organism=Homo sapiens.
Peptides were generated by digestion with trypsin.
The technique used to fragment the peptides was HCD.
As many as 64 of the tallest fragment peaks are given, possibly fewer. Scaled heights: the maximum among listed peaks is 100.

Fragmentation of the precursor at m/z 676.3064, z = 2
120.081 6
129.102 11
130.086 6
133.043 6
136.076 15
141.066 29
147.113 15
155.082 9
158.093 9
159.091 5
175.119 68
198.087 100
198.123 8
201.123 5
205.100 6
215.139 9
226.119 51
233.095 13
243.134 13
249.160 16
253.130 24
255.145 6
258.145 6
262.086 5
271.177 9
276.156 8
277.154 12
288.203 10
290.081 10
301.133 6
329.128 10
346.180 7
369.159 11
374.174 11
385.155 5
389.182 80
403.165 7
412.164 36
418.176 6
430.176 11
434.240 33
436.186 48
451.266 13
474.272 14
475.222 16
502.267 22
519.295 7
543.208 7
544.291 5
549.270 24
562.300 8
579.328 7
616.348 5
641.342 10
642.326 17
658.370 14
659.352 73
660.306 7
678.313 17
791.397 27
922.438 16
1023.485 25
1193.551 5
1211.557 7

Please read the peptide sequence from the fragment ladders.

Precursor record: m/z 676.3064 | charge 2+ | neutral mass 1350.598 Da.

y-ion ladder, read starting at the C-terminus, from H2O plus a proton (19.018):
y1 147.113: +128.095 = K
y2 276.156: +129.043 = E
y3 436.186: +160.030 = C(+57.02)
y4 549.270: +113.084 = L/I
y5 678.313: +129.043 = E
y6 791.397: +113.084 = L/I
y7 922.438: +131.041 = M
y8 1023.485: +101.047 = T
y10 1211.557: +188.072 = possibly G + M, or S + T
The last y ion falls 140.05 short of MH+, which corresponds to P with the terminal +43.01

Take a proton (1.007) as the start and read the b series from the N-terminus:
b1 141.066: +140.059 = P with the terminal +43.01
b2 198.087: +57.021 = G
b3 329.128: +131.041 = M
b4 430.176: +101.048 = T

The peptide in the match is (carb)-PGMTMIEIC(cam)EK, at 1350.598 Da by calculation. These steps cannot tell L from I.

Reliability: secure, 99%
Assigned peaks:
* 129.102 = y1-H2O
* 130.086 = y1-NH3
* 133.043 = imm C(cam)
* 141.066 = b1
* 147.113 = y1
* 198.087 = b2
* 258.145 = y2-H2O
* 276.156 = y2
* 301.133 = a3
* 329.128 = b3
* 346.180 = int TMI
* 374.174 = int MIE
* 385.155 = int EIC(cam)-H2O
* 403.165 = int EIC(cam)
* 412.164 = b4-H2O
* 418.176 = y3-H2O
* 430.176 = b4
* 436.186 = y3
* 475.222 = int TMIE
* 543.208 = b5-H2O
* 549.270 = y4
* 660.306 = y5-H2O
* 678.313 = y5
* 791.397 = y6
* 922.438 = y7
* 1023.485 = y8
* 1211.557 = y10